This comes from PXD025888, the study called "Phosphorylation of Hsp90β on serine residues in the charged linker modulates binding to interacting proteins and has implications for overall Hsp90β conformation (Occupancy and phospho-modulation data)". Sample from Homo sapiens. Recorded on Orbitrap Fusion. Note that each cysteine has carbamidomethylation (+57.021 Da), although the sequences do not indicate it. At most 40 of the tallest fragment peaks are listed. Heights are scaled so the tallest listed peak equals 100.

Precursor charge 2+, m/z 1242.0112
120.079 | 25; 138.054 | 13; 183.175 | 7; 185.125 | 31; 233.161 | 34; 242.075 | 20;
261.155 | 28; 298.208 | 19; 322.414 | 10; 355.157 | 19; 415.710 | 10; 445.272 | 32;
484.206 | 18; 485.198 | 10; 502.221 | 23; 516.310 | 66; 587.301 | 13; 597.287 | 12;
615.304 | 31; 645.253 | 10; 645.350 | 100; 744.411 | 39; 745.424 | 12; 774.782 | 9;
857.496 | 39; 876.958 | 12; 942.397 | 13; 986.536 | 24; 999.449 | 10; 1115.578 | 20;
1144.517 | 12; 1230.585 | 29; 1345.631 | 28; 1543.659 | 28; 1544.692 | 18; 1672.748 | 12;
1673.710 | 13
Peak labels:
y1: 185.125
y2: 298.208
y3: 445.272
y4: 516.310
y5: 645.350
y6: 744.411
y7: 857.496
y8: 986.536
y9: 1115.578
y10: 1230.585
y11: 1345.631
y15 2+: 942.397
b2: 261.155
y14-H3PO4: 1672.748
b5-H3PO4: 502.221
b6-H3PO4: 615.304
a2: 233.161
immonium F: 120.079
y6 M+1: 745.424
Top candidate: FLGS[Phospho]DLES[Phospho]EDDEELVEAFLR[Label:13C(6)15N(4)], firm, 99%
Mods: phosphorylation on S4, phosphorylation on S8 and a heavy SILAC label on R20; Chemical formula: C95[13C]6H155N19[15N]4O45P2; Precursor mass error: -1.1 ppm; From protein: Coiled-coil domain-containing protein 8 (CCDC8, Q9H0W5)